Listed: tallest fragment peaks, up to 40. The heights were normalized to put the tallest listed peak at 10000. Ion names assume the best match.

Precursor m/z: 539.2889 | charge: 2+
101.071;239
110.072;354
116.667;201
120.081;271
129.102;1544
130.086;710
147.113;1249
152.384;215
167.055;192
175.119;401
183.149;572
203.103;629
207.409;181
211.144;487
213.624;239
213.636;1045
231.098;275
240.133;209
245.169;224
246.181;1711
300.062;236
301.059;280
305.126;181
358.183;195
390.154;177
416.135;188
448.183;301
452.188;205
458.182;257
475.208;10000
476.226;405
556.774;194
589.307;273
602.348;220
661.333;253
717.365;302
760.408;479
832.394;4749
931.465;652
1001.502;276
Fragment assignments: 147.113 is y1; 246.181 is y2; 602.348 is y5; 476.226 is b4; 589.307 is b5; 717.365 is b6; 832.394 is b7; 931.465 is b8; 129.102 is y1-H2O; 130.086 is y1-NH3; 101.071 is imm Q; 120.081 is imm F
Sequence: FRGDLQDVK (0.98)
Mods: none
Share of listed intensity explained: 40%
Bonds covered: 5 of 8
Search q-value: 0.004
Neutral mass: 1076.563 Da

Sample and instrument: The analysed material came from Stylophora pistillata. Conditions of this sample: material: skeleton (cleaned skeletal powder); treatment: BS3 cross-linking; extract: EDTA-soluble skeletal organic matrix. Protease: trypsin. Acquisition was done on Q Exactive HF.